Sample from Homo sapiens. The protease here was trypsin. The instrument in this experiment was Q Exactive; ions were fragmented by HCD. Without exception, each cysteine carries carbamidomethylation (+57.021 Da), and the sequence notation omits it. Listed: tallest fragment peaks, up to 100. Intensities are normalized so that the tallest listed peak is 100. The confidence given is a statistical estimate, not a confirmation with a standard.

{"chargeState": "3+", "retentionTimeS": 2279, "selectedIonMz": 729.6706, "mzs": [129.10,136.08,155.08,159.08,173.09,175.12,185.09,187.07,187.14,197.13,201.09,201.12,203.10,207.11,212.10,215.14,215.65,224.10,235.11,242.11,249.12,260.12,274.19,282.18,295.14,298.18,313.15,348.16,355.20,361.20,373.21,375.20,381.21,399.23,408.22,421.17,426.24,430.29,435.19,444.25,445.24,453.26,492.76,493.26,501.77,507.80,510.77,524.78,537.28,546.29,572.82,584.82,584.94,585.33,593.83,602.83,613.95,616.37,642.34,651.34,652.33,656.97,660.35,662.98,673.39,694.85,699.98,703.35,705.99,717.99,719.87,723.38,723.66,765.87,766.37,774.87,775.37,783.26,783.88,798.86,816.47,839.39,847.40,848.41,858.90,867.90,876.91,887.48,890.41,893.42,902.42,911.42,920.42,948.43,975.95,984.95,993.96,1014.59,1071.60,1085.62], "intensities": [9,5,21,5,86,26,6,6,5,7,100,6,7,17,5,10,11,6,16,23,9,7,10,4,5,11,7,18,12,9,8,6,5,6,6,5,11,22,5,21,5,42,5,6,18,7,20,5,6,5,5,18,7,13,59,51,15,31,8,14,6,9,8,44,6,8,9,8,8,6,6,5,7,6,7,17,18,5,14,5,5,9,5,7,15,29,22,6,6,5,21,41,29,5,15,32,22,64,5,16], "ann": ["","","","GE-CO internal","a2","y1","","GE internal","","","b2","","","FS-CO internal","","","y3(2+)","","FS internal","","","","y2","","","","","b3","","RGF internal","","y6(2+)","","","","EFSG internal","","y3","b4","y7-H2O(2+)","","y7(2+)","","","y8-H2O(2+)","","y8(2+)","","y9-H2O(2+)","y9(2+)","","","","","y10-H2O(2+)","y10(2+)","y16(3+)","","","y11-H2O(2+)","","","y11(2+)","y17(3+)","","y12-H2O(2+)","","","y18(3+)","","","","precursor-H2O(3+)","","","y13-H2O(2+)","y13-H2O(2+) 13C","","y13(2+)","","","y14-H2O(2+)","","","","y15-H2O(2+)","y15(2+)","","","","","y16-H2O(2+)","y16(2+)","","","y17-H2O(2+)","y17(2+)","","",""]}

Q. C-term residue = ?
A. It is arginine (R).

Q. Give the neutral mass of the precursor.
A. Subtract 1.00728 from the m/z and multiply the result by 3: 2185.990 Da.

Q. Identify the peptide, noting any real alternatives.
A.
1. AEFSGECSN[Deamidated]LADRGFDRVR (prob. 99%)